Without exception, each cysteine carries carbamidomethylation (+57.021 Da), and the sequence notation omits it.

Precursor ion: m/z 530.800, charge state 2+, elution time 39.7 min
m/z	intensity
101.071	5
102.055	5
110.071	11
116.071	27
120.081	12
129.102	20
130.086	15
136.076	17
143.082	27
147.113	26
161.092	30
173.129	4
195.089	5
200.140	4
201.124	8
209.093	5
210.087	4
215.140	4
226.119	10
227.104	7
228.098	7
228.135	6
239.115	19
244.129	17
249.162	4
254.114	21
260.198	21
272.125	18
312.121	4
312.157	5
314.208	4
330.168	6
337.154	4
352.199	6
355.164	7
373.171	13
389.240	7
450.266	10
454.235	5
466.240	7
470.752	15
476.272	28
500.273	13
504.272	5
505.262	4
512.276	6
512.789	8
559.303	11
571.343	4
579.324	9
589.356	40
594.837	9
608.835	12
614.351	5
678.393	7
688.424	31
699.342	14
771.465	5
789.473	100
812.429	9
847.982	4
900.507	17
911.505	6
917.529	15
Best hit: (ac)-TQTVLSELK (prob. 99%)
PTMs: acetylation on the N-terminus
Calculated monoisotopic mass: 1059.5812 Da
Intensity explained: 59%
Cleavages seen: 8 of 8
Protein match: Sarcolemmal membrane-associated protein (SLMAP, Q14BN4)
Taxon: Homo sapiens
Measured neutral mass: 1059.585 Da
Stretches of unproven order: none
Explained peaks: 101.07 is immonium Q, 102.06 is immonium E, 116.07 is a(1), 129.10 is y(1)-H2O, 130.09 is y(1)-NH3, 147.11 is y(1), 173.13 is int. TV-CO, 201.12 is int. TV, 244.13 is a(2), 254.11 is b(2)-H2O, 260.20 is y(2), 272.13 is b(2), 312.16 is int. LSE-H2O, 314.21 is int. TVL, 330.17 is int. LSE, 355.16 is b(3)-H2O, 373.17 is b(3), 389.24 is y(3), 450.27 is y(8)-H2O²⁺, 476.27 is y(4), 571.34 is y(5)-H2O, 589.36 is y(5), 688.42 is y(6), 771.47 is y(7)-H2O, 789.47 is y(7), 900.51 is y(8)-NH3, 917.53 is y(8)

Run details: Derived from Homo sapiens. Protease for the digest: trypsin. Ion dissociation was performed by HCD.